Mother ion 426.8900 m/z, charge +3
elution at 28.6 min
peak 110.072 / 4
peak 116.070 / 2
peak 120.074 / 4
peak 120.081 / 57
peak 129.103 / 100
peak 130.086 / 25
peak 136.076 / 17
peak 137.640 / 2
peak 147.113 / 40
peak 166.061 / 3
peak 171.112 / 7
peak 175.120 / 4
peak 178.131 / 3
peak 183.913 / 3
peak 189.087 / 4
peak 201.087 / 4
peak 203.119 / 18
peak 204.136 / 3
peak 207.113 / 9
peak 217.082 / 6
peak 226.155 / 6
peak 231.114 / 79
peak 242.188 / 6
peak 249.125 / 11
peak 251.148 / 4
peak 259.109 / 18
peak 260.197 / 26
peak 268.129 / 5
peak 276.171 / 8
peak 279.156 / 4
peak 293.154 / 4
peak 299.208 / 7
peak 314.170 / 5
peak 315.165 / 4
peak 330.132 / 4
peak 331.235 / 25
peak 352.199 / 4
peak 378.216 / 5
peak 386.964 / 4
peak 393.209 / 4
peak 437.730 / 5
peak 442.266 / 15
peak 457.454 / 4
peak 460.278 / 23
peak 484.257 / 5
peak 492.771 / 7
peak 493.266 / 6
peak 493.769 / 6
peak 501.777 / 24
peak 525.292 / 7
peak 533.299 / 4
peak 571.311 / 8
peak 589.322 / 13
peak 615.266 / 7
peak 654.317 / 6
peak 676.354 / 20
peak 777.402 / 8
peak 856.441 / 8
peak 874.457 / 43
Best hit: (ac)-SFKPTSEEALK (confidence 0.99)
Molecular formula: C57H91N13O20
Monoisotopic mass: 1277.6503 Da
Mass error: -1.7 ppm
Share of listed intensity explained: 71%
What each peak is:
imm F	120.081
y1-H2O+	129.103
y1-NH3+	130.086
y1+	147.113
TS internal	189.087
EA internal	201.087
SE internal	217.082
KP internal	226.155
y2-H2O+	242.188
a2+	249.125
b2-H2O+	259.109
y2+	260.197
FK internal	276.171
b5-H2O++	293.154
EAL internal	314.170
EEA internal	330.132
y3+	331.235
y8++	437.730
y4-H2O+	442.266
y4+	460.278
b4-H2O+	484.257
y9-H2O++	492.771
y9-NH3++	493.266
y9-NH3++ iso1	493.769
y9++	501.777
y5-H2O+	571.311
y5+	589.322
PTSEEA internal	615.266
y6+	676.354
y7+	777.402
y8-H2O+	856.441
y8+	874.457

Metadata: Organism of origin: Homo sapiens. Proteins were subjected to digestion with trypsin. Fragmentation type: HCD.